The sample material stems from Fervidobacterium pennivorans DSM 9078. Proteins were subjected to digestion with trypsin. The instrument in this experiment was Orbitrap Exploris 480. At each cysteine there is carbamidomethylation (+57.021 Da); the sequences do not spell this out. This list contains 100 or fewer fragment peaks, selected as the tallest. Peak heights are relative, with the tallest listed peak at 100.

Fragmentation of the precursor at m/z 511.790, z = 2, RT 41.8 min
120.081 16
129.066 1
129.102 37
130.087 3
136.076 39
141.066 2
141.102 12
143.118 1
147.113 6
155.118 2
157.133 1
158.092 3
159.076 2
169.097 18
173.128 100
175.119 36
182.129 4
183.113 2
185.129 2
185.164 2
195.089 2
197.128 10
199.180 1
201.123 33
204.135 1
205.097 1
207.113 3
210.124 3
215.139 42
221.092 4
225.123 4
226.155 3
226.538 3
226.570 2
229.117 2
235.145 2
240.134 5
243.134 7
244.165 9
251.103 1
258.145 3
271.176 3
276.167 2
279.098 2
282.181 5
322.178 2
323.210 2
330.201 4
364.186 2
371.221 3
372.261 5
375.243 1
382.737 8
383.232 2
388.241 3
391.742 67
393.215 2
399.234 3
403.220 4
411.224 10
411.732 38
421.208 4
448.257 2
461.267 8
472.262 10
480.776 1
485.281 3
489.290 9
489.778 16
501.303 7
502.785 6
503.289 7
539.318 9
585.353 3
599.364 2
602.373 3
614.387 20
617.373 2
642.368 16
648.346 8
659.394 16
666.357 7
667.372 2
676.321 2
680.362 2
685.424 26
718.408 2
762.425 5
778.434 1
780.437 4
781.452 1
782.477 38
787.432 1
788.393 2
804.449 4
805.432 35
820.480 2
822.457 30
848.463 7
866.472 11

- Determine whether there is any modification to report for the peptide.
  No reportable modification.

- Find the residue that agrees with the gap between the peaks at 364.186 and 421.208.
  The separation is 57.022, consistent with glycine (G) at residue mass 57.021.

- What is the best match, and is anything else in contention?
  {"TVYGITGRR": "99%"}

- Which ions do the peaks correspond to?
  136.076: Y immonium; 141.066: int(TG-H2O); 158.092: y1-NH3; 159.076: int(TG); 173.128: a2; 175.119: y1; 183.113: b2-H2O; 197.128: int(IT-H2O); 201.123: b2; 215.139: int(IT); 221.092: int(YG); 330.201: y6++; 364.186: b3; 388.241: y3; 393.215: a4; 403.220: y7-NH3++; 411.732: y7++; 421.208: b4; 461.267: y8++; 472.262: y4-NH3; 489.290: y4; 502.785: precursor-H2O++; 503.289: precursor-H2O++ iso1; 585.353: y5-NH3; 602.373: y5; 642.368: y6-NH3; 659.394: y6; 804.449: y7-H2O; 805.432: y7-NH3; 822.457: y7; 848.463: b8

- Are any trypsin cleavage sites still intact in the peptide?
  Yes, 1: after R8.

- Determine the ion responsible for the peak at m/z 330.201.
  The ion y6++ gives the peak at m/z 330.201; it corresponds to the last 6 residues (GITGRR), charge 2+.

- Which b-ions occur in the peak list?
  b2, b3, b4 and b8.

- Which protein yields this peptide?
  Theronine dehydrogenase-like Zn-dependent dehydrogenase (Ferpe_1637, H9UDV2), residues 294 to 302.